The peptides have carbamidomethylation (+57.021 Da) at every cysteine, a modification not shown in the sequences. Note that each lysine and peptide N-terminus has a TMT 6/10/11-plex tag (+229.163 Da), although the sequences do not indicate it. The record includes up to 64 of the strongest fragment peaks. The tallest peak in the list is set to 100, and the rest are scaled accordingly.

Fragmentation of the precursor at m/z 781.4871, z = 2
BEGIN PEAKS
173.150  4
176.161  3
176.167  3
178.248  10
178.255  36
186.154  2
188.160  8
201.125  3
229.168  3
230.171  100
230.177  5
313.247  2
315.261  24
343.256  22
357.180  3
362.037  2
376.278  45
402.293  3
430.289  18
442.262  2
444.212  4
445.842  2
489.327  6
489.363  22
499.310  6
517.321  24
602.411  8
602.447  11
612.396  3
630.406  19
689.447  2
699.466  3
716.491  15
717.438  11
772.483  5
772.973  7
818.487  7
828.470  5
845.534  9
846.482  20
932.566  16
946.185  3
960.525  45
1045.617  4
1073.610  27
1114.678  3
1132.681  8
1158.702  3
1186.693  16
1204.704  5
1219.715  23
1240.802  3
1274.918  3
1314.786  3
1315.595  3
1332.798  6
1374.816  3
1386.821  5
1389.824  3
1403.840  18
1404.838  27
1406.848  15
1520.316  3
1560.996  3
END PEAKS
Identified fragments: 376.28: y1 +K, 489.36: y2 +L, 602.45: y3 +L, 716.49: y4 +N, 845.53: y5 +E, 932.57: y6 +S, 1132.68: y8 +SL, 1219.72: y9 +S, 343.26: b1 +L, 430.29: b2 +S, 517.32: b3 +S, 630.41: b4 +L, 717.44: b5 +S, 846.48: b6 +E, 960.53: b7 +N, 1073.61: b8 +L, 1186.69: b9 +L, 699.47: y4-NH3, 1114.68: y8-H2O, 499.31: b3-H2O, 612.40: b4-H2O, 828.47: b6-H2O, 315.26: a1, 402.29: a2, 489.33: a3, 602.41: a4, 689.45: a5, 818.49: a6, 1045.62: a8, 1158.70: a9, 772.48: precursor-H2O++, 772.97: precursor-NH3++, 201.13: SL internal, 357.18: ENL internal, 444.21: LSEN internal, 230.17: cleaved tag
Candidate: LSSLSENLLK
Assignment confidence: firm, 99%
Mods: only the fixed ones
Calculated mass: 1560.9493 Da
Error: +6.6 ppm
Bond coverage: 9 of 9
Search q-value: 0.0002
Organism: Desulfitobacterium hafniense
Neutral mass: 1560.960 Da
Stretches of unproven order: none

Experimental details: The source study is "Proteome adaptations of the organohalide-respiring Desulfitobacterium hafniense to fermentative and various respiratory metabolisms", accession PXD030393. The sample was prepared from Desulfitobacterium hafniense DCB-2. Sample conditions: strain: DCB-2; material: cells; extract: OFF-Gel peptide fraction; fraction: 07. Digestion enzyme: trypsin. Instrument: Orbitrap Fusion Lumos (fragmentation by HCD).